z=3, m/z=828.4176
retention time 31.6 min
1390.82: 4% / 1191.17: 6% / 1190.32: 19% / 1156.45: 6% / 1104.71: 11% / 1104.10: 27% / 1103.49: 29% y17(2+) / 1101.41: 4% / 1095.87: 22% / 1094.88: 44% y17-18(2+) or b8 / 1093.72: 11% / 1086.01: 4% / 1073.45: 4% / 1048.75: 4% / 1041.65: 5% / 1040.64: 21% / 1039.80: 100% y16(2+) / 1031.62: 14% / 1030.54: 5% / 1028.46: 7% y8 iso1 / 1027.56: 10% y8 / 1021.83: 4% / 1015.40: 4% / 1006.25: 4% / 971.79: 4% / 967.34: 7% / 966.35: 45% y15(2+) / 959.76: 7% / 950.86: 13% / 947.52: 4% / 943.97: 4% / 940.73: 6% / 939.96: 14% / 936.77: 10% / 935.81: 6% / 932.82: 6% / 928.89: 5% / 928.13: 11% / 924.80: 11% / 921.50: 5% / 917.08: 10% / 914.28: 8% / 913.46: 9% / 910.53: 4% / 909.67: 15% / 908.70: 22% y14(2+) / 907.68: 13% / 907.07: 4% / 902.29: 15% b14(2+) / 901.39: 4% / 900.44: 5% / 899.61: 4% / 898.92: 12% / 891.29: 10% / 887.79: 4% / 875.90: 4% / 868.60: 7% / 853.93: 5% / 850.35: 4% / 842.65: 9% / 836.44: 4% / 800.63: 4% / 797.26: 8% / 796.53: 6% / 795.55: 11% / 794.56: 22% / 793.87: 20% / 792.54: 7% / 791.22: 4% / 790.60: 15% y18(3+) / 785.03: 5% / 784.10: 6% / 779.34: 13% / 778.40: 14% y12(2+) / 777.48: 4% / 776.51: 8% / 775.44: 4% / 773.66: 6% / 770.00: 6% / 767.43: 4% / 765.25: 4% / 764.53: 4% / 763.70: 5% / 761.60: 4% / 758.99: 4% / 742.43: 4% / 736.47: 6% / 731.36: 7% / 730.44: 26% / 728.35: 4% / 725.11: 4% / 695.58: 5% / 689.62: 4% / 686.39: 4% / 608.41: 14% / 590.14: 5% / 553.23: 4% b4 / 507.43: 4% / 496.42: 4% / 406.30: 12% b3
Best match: NYQFDFLR(+10.01)PQHSLFNYFTK(+8.01)
Probability correct: 98%
Molecular formula: C106[13C]12H161N23[15N]6O30 | Monoisotopic mass: 2482.2189 Da | Precursor mass error: +4.9 ppm | Bond coverage: 8 of 18 | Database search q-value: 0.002 | Measured neutral mass: 2482.231 Da | Stretches of unproven order: F6-L7, R8-H11, S12-F14, N15-K19

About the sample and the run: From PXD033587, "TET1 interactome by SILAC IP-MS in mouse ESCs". Species sampled: Mus musculus. The digestion used trypsin. The fragmentation method was CID, and the measurements were made on LTQ Orbitrap Velos. Fragment masses are of low resolution, good to about 0.5 m/z.